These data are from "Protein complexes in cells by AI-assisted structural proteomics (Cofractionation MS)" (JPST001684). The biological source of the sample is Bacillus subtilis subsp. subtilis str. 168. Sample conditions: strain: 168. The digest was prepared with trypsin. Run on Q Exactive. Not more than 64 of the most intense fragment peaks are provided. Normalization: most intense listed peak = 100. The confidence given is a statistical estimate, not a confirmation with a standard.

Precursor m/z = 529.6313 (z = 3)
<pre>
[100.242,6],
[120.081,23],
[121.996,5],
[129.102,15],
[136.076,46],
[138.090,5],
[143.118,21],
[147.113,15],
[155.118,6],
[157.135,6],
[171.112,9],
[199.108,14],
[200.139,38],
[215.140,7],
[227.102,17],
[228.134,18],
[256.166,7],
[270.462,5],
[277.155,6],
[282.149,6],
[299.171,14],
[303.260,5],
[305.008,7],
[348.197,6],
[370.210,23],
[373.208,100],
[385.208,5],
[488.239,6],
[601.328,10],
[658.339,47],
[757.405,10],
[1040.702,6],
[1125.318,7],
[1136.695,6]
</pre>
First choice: NLAALYLAVGLDPEK (99%)
Modified residues: none
Elemental formula: C73H119N17O22
Theoretical neutral mass: 1585.8716 Da
Precursor mass error: +0.3 ppm
Intensity explained: 81%
Cleavages seen: 9 of 14
Protein: Tryptophan--tRNA ligase (trpS, P21656)
Residues: 61-75
Observed mass: 1585.872 Da
Order not shown by the fragments: N1-L2, L5-A8, P13-E14
Interpreted peaks: 129.10 y1-H2O, 136.08 Y immonium, 143.12 AV-CO internal, 147.11 y1, 171.11 AV internal, 199.11 PE-CO internal, 200.14 a2, 227.10 PE internal, 228.13 b2, 256.17 LAA internal, 277.16 LY internal, 282.15 b3-NH3, 299.17 b3, 370.21 b4, 373.21 y3, 385.21 VGLD internal, 488.24 y4, 601.33 y5, 658.34 y6, 757.41 y7